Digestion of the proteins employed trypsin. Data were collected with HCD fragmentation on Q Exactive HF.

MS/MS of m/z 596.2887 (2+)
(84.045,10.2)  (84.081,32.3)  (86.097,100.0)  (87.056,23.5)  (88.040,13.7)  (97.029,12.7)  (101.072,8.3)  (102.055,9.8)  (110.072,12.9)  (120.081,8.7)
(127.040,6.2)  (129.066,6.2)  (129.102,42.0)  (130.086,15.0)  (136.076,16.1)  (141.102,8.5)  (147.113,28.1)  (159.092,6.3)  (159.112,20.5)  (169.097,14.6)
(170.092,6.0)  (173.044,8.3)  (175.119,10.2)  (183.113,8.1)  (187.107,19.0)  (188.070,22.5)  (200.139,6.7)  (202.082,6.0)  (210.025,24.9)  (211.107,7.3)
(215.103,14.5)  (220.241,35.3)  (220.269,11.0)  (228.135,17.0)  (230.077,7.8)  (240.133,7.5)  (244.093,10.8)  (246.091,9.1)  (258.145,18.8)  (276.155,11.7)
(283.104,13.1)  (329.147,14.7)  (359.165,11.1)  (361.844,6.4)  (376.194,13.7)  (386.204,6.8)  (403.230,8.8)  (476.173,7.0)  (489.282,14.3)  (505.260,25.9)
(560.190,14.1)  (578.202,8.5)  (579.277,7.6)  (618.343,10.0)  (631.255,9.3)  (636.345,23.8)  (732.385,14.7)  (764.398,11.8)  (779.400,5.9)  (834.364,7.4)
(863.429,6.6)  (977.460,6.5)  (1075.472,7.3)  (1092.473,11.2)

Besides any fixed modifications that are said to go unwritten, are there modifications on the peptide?
Nope.

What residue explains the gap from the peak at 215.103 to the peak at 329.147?
The match is asparagine (N): gap 114.044, residue mass 114.043.

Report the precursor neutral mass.
Using (m/z − 1.00728) × 2, the mass is 1190.563 Da.

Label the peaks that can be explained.
147.113 = y1 +K, 276.155 = y2 +E, 505.260 = y4 +TQ, 618.343 = y5 +I, 732.385 = y6 +N, 863.429 = y7 +M, 977.460 = y8 +N, 215.103 = b2 +VD, 329.147 = b3 +N, 129.102 = y1-H2O, 130.086 = y1-NH3, 258.145 = y2-H2O, 386.204 = y3-H2O, 1075.472 = y9-NH3, 187.107 = a2, 84.045 = immonium E-H2O, 84.081 = immonium K-NH3, 86.097 = immonium L/I, 87.056 = immonium N, 88.040 = immonium D, 101.072 = immonium Q, 102.055 = immonium E

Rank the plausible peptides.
{"VDNMNITQEK": 0.99}

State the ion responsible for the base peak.
m/z 86.097: immonium L/I, the immonium ion of leucine or isoleucine.

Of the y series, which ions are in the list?
y1, y2, y4, y5, y6, y7 and y8.

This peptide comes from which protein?
Pfmc-2TM Maurer's cleft two transmembrane protein (PF3D7_0701600, A0A5K1K8N5), residues 88 to 97; it is shared, with other genes numbering 6.

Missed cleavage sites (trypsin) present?
None were missed.